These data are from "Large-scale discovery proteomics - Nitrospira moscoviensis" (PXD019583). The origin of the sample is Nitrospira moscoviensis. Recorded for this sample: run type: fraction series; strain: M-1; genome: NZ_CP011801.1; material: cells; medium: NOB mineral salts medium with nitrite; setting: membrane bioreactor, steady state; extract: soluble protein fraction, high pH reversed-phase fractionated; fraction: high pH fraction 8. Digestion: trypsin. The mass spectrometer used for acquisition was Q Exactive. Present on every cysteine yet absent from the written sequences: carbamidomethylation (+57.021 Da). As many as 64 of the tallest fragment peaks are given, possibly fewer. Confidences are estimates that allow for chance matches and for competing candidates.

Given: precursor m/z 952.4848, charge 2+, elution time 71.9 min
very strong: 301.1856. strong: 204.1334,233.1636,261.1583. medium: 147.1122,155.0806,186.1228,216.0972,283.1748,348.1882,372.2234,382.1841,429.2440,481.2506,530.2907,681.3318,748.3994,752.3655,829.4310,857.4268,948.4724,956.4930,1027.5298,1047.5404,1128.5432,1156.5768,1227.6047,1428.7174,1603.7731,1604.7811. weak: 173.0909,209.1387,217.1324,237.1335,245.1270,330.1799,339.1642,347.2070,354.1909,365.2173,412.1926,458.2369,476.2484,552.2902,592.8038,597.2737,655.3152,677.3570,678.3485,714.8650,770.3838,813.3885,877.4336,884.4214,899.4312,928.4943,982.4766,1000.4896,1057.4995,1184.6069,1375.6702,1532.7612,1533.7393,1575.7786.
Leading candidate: FLSQPFHVAEAFTGAPGK 99%
Calculated monoisotopic mass: 1902.9628 Da; Precursor error: -4.1 ppm; Explained intensity: 86%; Taxon: Nitrospira moscoviensis; Order not shown by the fragments: F1-L2, P5-F6
Fragment assignments: y1 at 147.1122; internal PG at 155.0806; y2-18 at 186.1228; y2 at 204.1334; internal HV-28 at 209.1387; internal SQ at 216.0972; internal PF-28 at 217.1324; a2 at 233.1636; internal HV at 237.1335; internal PF at 245.1270; b2 at 261.1583; y3-18 at 283.1748; y3 at 301.1856; b3-18 at 330.1799; b3 at 348.1882; y4 at 372.2234; internal PFH at 382.1841; y5 at 429.2440; b4-18 at 458.2369; b4 at 476.2484; internal PFHV at 481.2506; y6 at 530.2907; internal PFHVA at 552.2902; y12^2+ at 592.8038; y7 at 677.3570; internal PFHVAE at 681.3318; y14^2+ at 714.8650; y8 at 748.3994; y15-17^2+ at 770.3838; a7 at 829.4310; b7 at 857.4268; y9 at 877.4336; a8 at 928.4943; y10 at 948.4724; b8 at 956.4930; b9 at 1027.5298; y11 at 1047.5404; b10 at 1156.5768; y12 at 1184.6069; b11 at 1227.6047; y14 at 1428.7174; b14 at 1532.7612; a15 at 1575.7786; b15 at 1603.7731; b15 13C at 1604.7811